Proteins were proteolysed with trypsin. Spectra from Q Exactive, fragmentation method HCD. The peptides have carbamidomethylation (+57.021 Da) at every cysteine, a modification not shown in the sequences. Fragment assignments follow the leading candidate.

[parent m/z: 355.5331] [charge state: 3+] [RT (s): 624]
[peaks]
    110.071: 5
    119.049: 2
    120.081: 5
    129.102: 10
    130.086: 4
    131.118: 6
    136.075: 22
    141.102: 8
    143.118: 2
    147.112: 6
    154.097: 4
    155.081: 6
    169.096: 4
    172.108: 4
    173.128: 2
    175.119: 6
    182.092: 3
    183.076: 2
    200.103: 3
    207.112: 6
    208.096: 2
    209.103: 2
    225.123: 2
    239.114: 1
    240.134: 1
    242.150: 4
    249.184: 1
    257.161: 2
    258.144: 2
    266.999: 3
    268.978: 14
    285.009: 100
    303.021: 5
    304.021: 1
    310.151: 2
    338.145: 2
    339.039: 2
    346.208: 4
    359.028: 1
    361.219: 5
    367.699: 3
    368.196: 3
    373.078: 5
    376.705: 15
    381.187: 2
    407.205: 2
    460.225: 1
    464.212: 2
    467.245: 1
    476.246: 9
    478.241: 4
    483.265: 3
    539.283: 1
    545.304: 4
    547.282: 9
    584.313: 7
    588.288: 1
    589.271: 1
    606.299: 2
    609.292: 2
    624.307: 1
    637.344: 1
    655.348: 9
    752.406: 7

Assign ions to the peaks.
376.705 [y7++], 129.102 [y1-H2O], 655.348 [y6], 584.313 [y5], 752.406 [y7], 147.112 [y1], 110.071 [imm. H], 130.086 [y1-NH3], 346.208 [y3], 478.241 [int. PATHA], 242.150 [b2], 483.265 [y4], 367.699 [y7-H2O++], 368.196 [y7-NH3++], 407.205 [int. PATH], 606.299 [int. PATHAQ], 310.151 [int. ATH], 225.123 [b2-NH3], 381.187 [int. ATHA], 257.161 [y2-H2O], 258.144 [y2-NH3], 240.134 [int. APA], 467.245 [y9-H2O++], 637.344 [y6-H2O]

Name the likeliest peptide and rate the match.
IQAPATHAQK
Assignment confidence: 0.99
Next best: none

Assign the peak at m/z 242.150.
At m/z 242.150 the ion is b2, which denotes the first 2 residues (IQ), charge 1+.

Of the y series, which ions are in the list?
y1, y3, y4, y5, y6 and y7.